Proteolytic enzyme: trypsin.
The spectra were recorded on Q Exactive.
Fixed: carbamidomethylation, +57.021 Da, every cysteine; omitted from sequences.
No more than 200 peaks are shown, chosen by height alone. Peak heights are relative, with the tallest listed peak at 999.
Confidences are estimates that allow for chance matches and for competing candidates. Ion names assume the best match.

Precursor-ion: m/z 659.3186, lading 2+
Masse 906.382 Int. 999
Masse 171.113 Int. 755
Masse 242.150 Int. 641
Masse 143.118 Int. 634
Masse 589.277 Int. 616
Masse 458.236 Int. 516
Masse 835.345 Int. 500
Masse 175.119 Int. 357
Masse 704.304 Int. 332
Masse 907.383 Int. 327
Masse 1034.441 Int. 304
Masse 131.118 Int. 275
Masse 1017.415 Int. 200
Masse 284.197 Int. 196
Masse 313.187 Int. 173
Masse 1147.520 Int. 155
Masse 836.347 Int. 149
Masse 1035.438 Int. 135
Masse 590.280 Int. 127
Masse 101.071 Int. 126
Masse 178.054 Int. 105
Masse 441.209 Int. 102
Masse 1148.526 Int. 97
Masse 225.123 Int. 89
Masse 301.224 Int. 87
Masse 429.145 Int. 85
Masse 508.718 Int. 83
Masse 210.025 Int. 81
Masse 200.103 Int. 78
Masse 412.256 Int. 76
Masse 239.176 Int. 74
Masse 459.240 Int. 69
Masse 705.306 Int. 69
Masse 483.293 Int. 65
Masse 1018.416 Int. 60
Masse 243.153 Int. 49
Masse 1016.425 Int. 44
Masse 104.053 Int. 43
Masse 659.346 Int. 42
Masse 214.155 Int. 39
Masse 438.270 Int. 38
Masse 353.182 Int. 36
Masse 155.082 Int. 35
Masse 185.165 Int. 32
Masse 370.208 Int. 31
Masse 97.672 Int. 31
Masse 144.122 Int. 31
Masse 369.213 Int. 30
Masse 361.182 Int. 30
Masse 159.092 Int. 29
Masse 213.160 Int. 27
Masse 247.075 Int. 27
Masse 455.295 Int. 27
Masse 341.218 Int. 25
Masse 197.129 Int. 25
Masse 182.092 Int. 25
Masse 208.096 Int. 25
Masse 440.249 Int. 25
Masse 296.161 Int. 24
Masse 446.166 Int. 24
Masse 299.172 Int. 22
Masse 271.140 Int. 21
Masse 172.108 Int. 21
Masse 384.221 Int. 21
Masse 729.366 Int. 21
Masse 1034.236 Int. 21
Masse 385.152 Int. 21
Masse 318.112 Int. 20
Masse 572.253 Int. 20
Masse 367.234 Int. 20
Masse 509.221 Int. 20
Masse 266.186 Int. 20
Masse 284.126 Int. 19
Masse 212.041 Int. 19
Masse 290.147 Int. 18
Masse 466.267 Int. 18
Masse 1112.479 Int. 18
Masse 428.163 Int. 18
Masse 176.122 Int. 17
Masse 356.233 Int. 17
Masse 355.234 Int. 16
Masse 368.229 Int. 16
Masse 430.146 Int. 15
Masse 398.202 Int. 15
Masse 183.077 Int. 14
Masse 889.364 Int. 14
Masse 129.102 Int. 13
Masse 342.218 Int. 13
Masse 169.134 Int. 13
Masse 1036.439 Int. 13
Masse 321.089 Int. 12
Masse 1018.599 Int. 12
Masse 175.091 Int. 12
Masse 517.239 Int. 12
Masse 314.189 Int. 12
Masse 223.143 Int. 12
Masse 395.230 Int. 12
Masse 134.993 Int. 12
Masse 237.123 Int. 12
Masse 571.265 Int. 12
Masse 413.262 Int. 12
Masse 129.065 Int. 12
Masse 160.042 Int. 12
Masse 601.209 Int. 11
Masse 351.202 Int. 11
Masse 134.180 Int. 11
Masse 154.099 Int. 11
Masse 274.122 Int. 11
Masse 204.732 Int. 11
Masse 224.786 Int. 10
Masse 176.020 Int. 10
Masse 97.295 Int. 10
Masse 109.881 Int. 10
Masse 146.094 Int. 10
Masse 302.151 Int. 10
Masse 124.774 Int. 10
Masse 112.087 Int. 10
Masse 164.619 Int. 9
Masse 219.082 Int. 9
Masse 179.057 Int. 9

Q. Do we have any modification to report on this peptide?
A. No reportable modification.

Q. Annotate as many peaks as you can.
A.
m/z 175.119: y1 +R
m/z 290.147: y2 +D
m/z 361.182: y3 +A
m/z 458.236: y4 +P
m/z 589.277: y5 +M
m/z 704.304: y6 +D
m/z 835.345: y7 +M
m/z 906.382: y8 +A
m/z 1034.441: y9 +Q
m/z 1147.520: y10 +L
m/z 171.113: b2 +AV
m/z 284.197: b3 +L
m/z 412.256: b4 +Q
m/z 483.293: b5 +A
m/z 729.366: b7 +MD
m/z 441.209: y4-NH3
m/z 571.265: y5-H2O
m/z 572.253: y5-NH3
m/z 1016.425: y9-H2O
m/z 1017.415: y9-NH3
m/z 508.718: y9-H2O++
m/z 266.186: b3-H2O
m/z 395.230: b4-NH3
m/z 466.267: b5-NH3
m/z 143.118: a2
m/z 455.295: a5
m/z 172.108: QA-CO internal
m/z 185.165: VL-CO internal
m/z 200.103: QA internal
m/z 213.160: VL internal
m/z 214.155: LQ-CO internal
m/z 219.082: MD-CO internal
m/z 242.150: LQ internal
m/z 247.075: MD internal
m/z 284.126: PAD internal
m/z 313.187: LQA internal
m/z 318.112: AMD internal
m/z 341.218: VLQ internal
m/z 101.071: imm(Q)
m/z 104.053: imm(M)
m/z 112.087: imm(R-NH3)
m/z 144.122: a2 isotope
m/z 176.122: y1 isotope
m/z 243.153: LQ internal isotope
m/z 314.189: LQA internal isotope
m/z 342.218: VLQ internal isotope
m/z 413.262: b4 isotope
m/z 459.240: y4 isotope
m/z 509.221: y9-H2O++ isotope
m/z 590.280: y5 isotope
m/z 705.306: y6 isotope
m/z 836.347: y7 isotope
m/z 907.383: y8 isotope
m/z 1018.416: y9-NH3 isotope
m/z 1035.438: y9 isotope
m/z 1036.439: y9 2nd isotope
m/z 1148.526: y10 isotope

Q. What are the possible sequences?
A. AVLQAMDMPADR
How sure: confident
Close rivals: n/a

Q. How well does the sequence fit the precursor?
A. Error +0.7 ppm vs. calculated m/z 659.3181.

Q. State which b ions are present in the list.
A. b2, b3, b4, b5 and b7.